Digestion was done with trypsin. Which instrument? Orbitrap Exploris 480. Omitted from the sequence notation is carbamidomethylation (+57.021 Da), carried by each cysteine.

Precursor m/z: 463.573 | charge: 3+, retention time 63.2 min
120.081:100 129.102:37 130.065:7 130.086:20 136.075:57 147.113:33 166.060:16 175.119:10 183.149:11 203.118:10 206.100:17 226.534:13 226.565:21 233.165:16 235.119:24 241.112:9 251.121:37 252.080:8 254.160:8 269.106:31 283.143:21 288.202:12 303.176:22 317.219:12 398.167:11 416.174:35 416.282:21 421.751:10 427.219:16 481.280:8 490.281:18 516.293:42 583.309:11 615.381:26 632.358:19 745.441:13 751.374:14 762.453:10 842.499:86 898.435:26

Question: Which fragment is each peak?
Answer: 120.081: immonium F; 842.499: y8; 251.121: a2; 129.102: y1-H2O; 416.174: int FMH; 147.113: y1; 269.106: int MH; 235.119: int HP; 416.282: y4; 130.086: y1-NH3; 632.358: y6; 490.281: y9++; 427.219: int PLTD; 745.441: y7; 317.219: y3; 583.309: int PLTDVG; 421.751: y8++; 241.112: int MH-CO; 481.280: y9-H2O++

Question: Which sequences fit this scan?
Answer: {"MFMHPLTDVGIK": 0.99}

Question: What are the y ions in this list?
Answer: y1, y3, y4, y6, y7, y8 and y9.

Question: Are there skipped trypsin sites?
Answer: No missed cleavages.

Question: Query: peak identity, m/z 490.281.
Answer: mz=490.281; ion=y9++; description=the last 9 residues (HPLTDVGIK), charge 2+